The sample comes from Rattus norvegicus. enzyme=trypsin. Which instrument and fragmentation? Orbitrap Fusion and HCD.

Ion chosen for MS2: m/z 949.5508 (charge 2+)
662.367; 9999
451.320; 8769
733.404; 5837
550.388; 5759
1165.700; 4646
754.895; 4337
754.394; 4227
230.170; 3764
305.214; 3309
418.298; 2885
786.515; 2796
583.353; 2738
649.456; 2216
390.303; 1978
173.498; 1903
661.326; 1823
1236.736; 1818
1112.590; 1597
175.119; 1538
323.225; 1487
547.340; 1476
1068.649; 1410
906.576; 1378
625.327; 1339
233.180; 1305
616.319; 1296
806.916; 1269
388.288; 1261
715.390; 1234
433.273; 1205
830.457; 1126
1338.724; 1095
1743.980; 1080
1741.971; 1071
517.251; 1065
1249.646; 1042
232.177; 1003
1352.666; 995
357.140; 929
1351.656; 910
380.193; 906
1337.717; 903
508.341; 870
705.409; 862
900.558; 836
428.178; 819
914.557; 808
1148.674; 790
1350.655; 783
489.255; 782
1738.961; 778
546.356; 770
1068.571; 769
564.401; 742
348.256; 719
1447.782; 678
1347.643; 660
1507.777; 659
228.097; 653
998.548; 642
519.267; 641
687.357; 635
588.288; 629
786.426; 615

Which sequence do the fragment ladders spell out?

The precursor sits at m/z 949.5508 with charge 2+, so the neutral mass is 1897.087 Da.

y series read C-terminus first; origin at water plus a proton (19.018):
y1 451.320: +432.302 = K(+304.21)
y2 550.388: +99.068 = V
y3 649.456: +99.068 = V
y4 786.515: +137.059 = H
y5 900.558: +114.043 = N
y7 1068.649: +168.091 = a gap, perhaps A + P
y8 1165.700: +97.051 = P
y9 1236.736: +71.036 = A
Going from the last y ion to the whole peptide (MH+): 661.36 = a stretch that the mass alone does not identify

Starting from a proton (1.007), the b series reads from the N-terminus:
b1 418.298: +417.291 = L/I with the terminal +304.21
b2 547.340: +129.042 = E
b3 662.367: +115.027 = D
b4 733.404: +71.037 = A
b5 830.457: +97.053 = P
b7 998.548: +168.091 = a gap, perhaps A + P
b8 1112.590: +114.042 = N
b9 1249.646: +137.056 = H
b11 1447.782: +198.136 = possibly V + V
Gap between the last b ion and the whole peptide (MH+, less water): 432.30 = K(+304.21)

So far the sequence reads (+304.21)-LEDAP{168.091}NHVVK(+304.21), with masses in place of the unread parts. Any L could be I.

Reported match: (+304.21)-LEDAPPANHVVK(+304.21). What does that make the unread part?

- PA: calculated 168.090, observed 168.091
The peptide's calculated mass is 1897.092 Da.

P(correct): 0.99
Annotation: 451.320 y1, 550.388 y2, 649.456 y3, 786.515 y4, 900.558 y5, 1068.649 y7, 1165.700 y8, 583.353 y8²⁺, 1236.736 y9, 418.298 b1, 547.340 b2, 662.367 b3, 733.404 b4, 830.457 b5, 998.548 b7, 1112.590 b8, 1249.646 b9, 625.327 b9²⁺, 1447.782 b11, 1148.674 y8-NH3, 715.390 b4-H2O, 616.319 b9-H2O²⁺, 390.303 a1, 705.409 a4, 380.193 int. PPAN, 517.251 int. PPANH, 519.267 int. PANHV, 305.214 tag ion